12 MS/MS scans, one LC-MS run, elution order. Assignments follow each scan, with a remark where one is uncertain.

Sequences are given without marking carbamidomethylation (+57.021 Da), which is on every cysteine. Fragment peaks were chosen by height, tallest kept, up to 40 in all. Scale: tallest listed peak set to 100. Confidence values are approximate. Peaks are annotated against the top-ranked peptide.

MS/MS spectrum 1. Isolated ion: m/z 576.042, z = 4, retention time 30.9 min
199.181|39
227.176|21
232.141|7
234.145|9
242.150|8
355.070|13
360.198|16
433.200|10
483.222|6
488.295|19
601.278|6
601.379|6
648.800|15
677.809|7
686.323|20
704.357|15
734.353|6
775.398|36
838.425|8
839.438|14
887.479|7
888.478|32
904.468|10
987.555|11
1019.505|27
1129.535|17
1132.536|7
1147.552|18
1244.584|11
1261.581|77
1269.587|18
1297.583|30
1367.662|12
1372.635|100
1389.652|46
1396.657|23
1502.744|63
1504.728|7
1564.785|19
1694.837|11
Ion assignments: y2 +SK (234.145); y6 (704.357); y7 +A (775.398); y8 +L (888.478); y9 +V (987.555); b4-NH3 (483.222); b11-NH3 (1297.583); b11-H2O²⁺ (648.800); b12-NH3 (1396.657)
Peptide call: QKDQVDGKDYHVLANNLESK - 0.90
Chemical formula: C98H157N29O35
Intensity explained: 22%
Organism: Candida albicans
Measured neutral mass: 2300.139 Da

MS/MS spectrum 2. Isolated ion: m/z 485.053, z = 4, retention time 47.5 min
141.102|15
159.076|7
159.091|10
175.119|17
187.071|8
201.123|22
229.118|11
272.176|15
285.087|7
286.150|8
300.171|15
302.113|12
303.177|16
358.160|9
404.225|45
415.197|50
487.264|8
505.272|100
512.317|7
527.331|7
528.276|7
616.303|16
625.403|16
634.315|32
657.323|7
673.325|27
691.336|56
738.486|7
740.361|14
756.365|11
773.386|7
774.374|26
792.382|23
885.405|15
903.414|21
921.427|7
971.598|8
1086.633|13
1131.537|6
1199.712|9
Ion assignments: y1 +R (175.119); y5 (527.331); y9 (971.598); y10 +D (1086.633); y11 +I (1199.712); b4 (512.317); b5 +L (625.403); b6 +I (738.486); y3-NH3 (300.171)
Peptide call: LRLELIIDTSKKPLAAR - 0.90
Chemical formula: C87H157N25O24
Intensity explained: 14%
Organism: Candida albicans
Measured neutral mass: 1936.183 Da
Probably co-isolated: LWDLETGETTQR/3 at m/z 483.57, with y2 (303.177); y3 (404.225); b3 (415.197); y4 (505.272); y5 (634.315); b5 (657.323); y6 (691.336); y7 (792.382); y8 (921.427)

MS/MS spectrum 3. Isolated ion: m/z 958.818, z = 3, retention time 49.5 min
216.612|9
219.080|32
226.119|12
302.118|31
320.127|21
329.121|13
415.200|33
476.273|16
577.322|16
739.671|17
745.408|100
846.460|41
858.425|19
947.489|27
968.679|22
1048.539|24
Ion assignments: y4 (476.273); y5 +T (577.322); y7 +PA (745.408); y8 +T (846.460); y9 +T (947.489); y10 +T (1048.539); b2 +M[Oxidation]A (219.080); b3 +T (320.127); b3-H2O (302.118); b4-H2O (415.200); int. PQ (226.119)
Peptide call: M[Oxidation]ATLPVSPQPSSLAQNSTTTTPATTVEK - 0.90
Chemical formula: C121H204N32O46S
Intensity explained: 82%
Organism: Candida albicans
Measured neutral mass: 2873.432 Da

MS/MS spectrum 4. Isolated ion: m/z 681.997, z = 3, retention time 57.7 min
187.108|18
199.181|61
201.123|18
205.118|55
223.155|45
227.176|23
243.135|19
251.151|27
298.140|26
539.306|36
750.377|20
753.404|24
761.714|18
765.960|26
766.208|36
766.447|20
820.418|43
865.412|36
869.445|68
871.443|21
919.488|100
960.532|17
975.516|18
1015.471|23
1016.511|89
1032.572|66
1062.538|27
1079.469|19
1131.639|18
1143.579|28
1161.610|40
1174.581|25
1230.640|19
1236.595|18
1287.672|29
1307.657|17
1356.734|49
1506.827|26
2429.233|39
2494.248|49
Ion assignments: y4 (539.306); y7 +GCI (869.445); y8 +F (1016.511); y10 +GY (1236.595); b2 +HI (251.151); b7 (865.412); a2 (223.155)
Peptide call: HIWWNAGYFGCIHQVR - 0.90
Chemical formula: C96H130N28O21S
Intensity explained: 24%
Organism: Candida albicans
Measured neutral mass: 2042.969 Da

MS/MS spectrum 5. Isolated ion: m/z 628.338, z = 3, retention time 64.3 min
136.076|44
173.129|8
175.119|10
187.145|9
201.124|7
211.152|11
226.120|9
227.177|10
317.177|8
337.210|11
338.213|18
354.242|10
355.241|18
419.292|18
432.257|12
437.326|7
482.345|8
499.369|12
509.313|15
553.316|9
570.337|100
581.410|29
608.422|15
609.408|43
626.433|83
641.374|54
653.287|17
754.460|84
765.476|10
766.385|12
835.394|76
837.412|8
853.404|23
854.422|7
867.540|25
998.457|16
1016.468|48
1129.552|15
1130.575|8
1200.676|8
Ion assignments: y1 +R (175.119); y5 (570.337); y6 +A (641.374); y7 +L (754.460); y8 +I (867.540); b6 (653.287); b8 +LS (853.404); b9 +Y (1016.468); b10 +I (1129.552); y5-NH3 (553.316); b8-H2O (835.394); b9-H2O (998.457); int. LS-CO (173.129); int. LS (201.124); int. PQ (226.120); int. IL (227.177); immonium Y (136.076)
Peptide call: HLETGDLSYILAPQGLR - 0.99
Chemical formula: C84H135N23O26
Intensity explained: 59%
Organism: Candida albicans
Measured neutral mass: 1881.992 Da

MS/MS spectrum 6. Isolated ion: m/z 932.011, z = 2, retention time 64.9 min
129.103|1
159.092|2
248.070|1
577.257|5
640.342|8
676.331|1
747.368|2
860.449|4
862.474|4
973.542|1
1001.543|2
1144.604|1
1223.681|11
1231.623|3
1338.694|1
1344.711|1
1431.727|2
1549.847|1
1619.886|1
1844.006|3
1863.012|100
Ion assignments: y8 (862.474); y11 +FTI (1223.681); y12 +D (1338.694); y15 +API (1619.886); b6 (640.342); b9 +FTI (1001.543); a9 (973.542); parent (1863.012)
Peptide call: SRAPIDFTIPAGIVYSR - 0.90
Chemical formula: C85H135N23O24
Intensity explained: 82%
Organism: Candida albicans
Measured neutral mass: 1862.007 Da
Probably co-isolated: CSWSLSGNILAVSGGDNK/2 at m/z 932.94, with b2 (248.070); y6 (577.257); y7 (676.331); y8 (747.368); y9 (860.449); y12 (1144.604); y13 (1231.623); y14 (1344.711)

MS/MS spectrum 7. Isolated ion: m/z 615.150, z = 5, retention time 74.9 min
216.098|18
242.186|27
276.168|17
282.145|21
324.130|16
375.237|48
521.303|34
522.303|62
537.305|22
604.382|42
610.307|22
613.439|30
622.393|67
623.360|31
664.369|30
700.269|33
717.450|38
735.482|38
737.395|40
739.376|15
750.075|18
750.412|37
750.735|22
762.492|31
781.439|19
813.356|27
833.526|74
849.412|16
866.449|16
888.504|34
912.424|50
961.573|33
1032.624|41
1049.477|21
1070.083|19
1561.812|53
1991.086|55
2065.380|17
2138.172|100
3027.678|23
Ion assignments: y6 (762.492); y7 +A (833.526); y8 +Q (961.573); y9 +A (1032.624); y14²⁺ (781.439); y14³⁺ (521.303); y16²⁺ +TL (888.504); y18 +SQ (1991.086); y18³⁺ (664.369); y19 +F (2138.172); b2 +LK (242.186); b6 (622.393); b7 +I (735.482); b6-H2O (604.382); int. SQ (216.098); int. PPS (282.145)
Peptide call: LKVPPSIAQFSQTLDKNTAAQAFKLLNK - 0.90
Chemical formula: C140H231N37O40
Intensity explained: 49%
Measured neutral mass: 3070.714 Da

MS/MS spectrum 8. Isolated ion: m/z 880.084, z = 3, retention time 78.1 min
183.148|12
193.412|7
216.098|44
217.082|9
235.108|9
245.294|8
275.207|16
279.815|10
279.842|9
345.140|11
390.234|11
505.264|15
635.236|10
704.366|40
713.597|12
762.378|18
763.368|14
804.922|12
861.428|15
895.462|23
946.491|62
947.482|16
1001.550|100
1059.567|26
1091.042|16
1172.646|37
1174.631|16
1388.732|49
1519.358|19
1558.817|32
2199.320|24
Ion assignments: y2 +KK (275.207); y3 +D (390.234); y4 +D (505.264); y6 +AQ (704.366); y8 +EL (946.491); y9 +I (1059.567); y10 +L (1172.646); y12 +SE (1388.732); y14 +GL (1558.817); b2 +SQ (216.098); b3 +E (345.140); int. SE (217.082)
Peptide call: SQEDFNETEGLSELIELAQDDKK - 0.99
Chemical formula: C111H176N28O46
Intensity explained: 50%
Organism: Candida albicans
Measured neutral mass: 2637.230 Da

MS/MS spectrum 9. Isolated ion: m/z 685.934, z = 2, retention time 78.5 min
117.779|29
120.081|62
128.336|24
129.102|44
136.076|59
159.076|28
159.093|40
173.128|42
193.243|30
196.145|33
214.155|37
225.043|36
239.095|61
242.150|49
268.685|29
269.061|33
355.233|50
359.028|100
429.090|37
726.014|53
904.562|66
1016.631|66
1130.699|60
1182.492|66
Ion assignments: y10 (1016.631); b2 +QL (242.150); b3 +L (355.233); y1-H2O (129.102); a2 (214.155)
Peptide call: QLLISLLAGTTIK - 0.60; something unlisted - 0.40
Measured neutral mass: 1369.853 Da

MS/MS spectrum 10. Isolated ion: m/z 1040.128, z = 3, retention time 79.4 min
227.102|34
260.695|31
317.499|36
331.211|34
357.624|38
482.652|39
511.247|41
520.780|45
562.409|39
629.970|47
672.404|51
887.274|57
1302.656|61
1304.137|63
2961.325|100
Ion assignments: y3 +VGR (331.211); y10²⁺ (520.780); y12 +FD (1302.656)
Peptide call: SDNSGGSYGGTM[Oxidation]IFAPEEFDPENAGLQVGR - 0.60; something unlisted - 0.40
Measured neutral mass: 3117.362 Da

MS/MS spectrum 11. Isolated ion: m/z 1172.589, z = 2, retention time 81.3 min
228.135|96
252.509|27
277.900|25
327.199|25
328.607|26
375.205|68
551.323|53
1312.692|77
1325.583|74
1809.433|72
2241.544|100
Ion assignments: y4 (551.323); y10 (1312.692); b2 +LN (228.135); b3 +F (375.205)
Peptide call: LNFVDSENIELLDQYYQLK - 0.60; something unlisted - 0.40
Measured neutral mass: 2343.163 Da

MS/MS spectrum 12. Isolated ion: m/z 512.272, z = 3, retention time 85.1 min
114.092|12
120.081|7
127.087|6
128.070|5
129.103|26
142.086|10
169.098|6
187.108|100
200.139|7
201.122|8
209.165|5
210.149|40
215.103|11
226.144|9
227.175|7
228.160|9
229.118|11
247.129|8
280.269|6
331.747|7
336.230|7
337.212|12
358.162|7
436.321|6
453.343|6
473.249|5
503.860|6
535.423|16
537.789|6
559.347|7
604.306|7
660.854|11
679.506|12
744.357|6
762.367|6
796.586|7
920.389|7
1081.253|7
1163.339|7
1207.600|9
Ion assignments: y2 +DL (247.129); y5 +IAK (559.347); y10 (1207.600); y10²⁺ (604.306); y11²⁺ +L (660.854); b2 +DV (215.103); y1-H2O (114.092); y2-H2O (229.118); y9-H2O²⁺ (537.789); a2 (187.108); int. LDE (358.162); immonium F (120.081)
Peptide call: DVLDEFKEIAKDL - 0.90
Chemical formula: C69H111N15O24
Intensity explained: 43%
Organism: Candida albicans
Measured neutral mass: 1533.794 Da

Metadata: organism=Candida albicans. The study develops mass spectrometry and bioinformatics pipelines to detect low-level amino acid misincorporation across the Candida albicans proteome. It compares a wild-type strain with an engineered strain that misincorporates leucine at high levels at CUG codons. Each lysate was split into 8 gel fractions, and the fractions were reinjected using exclusion lists. Experimental condition: strain: T0; genotype: wild type; material: cells; medium: YPD; time: exponential phase (OD 1.0-1.5). Proteins were subjected to digestion with trypsin. Spectrometer: Q Exactive.